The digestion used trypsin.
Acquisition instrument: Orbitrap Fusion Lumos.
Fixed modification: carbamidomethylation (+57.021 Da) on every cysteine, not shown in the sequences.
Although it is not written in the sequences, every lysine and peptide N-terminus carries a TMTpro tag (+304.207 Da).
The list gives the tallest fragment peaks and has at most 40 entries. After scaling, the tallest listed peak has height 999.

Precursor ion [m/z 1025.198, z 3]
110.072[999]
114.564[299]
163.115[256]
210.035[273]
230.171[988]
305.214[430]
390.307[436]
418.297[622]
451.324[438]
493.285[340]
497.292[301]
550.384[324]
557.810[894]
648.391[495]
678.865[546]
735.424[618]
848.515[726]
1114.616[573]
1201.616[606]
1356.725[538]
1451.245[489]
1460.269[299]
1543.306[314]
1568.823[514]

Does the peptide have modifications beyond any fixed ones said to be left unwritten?
The answer is no.

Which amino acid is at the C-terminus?
That is lysine (K).

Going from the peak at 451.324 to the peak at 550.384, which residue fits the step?
The gap is 99.060, which matches valine (V), residue mass 99.068.

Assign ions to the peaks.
{"110.072": "immonium H", "305.214": "tag ion", "390.307": "a1+", "418.297": "b1+", "451.324": "y1+", "493.285": "b6++", "550.384": "y2+", "557.810": "b7++", "648.391": "b3+", "678.865": "y8++", "735.424": "b4+", "848.515": "b5+", "1114.616": "b7+", "1356.725": "y8+", "1568.823": "y10+"}

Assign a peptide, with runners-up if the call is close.
LTESLHEVYEPDWYGREDVK
Probability: 0.99

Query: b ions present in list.
b1, b3, b4, b5, b6 and b7.

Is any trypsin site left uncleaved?
1 (after R16).

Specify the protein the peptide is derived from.
Amphiphysin (Amph, Q7TQF7), residues 77 to 96 (not unique: other genes encoding it, 1).

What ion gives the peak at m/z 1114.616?
m/z: 1114.616 | Ion: b7+ | Description: the first 7 residues (LTESLHE), charge 1+